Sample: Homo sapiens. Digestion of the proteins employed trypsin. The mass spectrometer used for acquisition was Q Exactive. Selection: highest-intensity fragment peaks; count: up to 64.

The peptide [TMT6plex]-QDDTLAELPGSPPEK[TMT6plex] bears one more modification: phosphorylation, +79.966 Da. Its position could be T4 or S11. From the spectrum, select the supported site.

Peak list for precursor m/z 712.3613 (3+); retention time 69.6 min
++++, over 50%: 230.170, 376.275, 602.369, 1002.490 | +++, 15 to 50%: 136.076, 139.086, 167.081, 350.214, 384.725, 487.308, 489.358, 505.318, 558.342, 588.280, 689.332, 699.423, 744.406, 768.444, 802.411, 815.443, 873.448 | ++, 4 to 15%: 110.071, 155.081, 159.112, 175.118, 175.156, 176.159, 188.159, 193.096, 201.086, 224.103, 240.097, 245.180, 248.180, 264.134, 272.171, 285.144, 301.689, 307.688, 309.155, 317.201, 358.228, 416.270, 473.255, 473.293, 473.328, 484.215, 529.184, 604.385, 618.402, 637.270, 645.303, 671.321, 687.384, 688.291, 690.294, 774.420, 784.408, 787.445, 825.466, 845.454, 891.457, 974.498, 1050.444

A fit to b(5) at 802.411, b(6) at 873.448 and b(7) at 1002.490 is obtained with S11 and not with T4. S11 is the site: [TMT6plex]-QDDTLAELPGS[Phospho]PPEK[TMT6plex].

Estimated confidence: very strong, 99%
Matched peaks: 376.275 [y(1)], 505.318 [y(2)], 602.369 [y(3)], 301.689 [y(3)²⁺], 699.423 [y(4)], 350.214 [y(4)²⁺], 358.228 [b(1)], 473.255 [b(2)], 588.280 [b(3)], 689.332 [b(4)], 802.411 [b(5)], 873.448 [b(6)], 1002.490 [b(7)], 487.308 [y(2)-H2O], 768.444 [y(5)-H3PO4], 384.725 [y(5)-H3PO4²⁺], 825.466 [y(6)-H3PO4], 671.321 [b(4)-H2O], 784.408 [b(5)-H2O], 774.420 [a(5)], 845.454 [a(6)], 974.498 [a(7)], 155.081 [PG internal], 201.086 [AE internal], 230.170 [intact tag]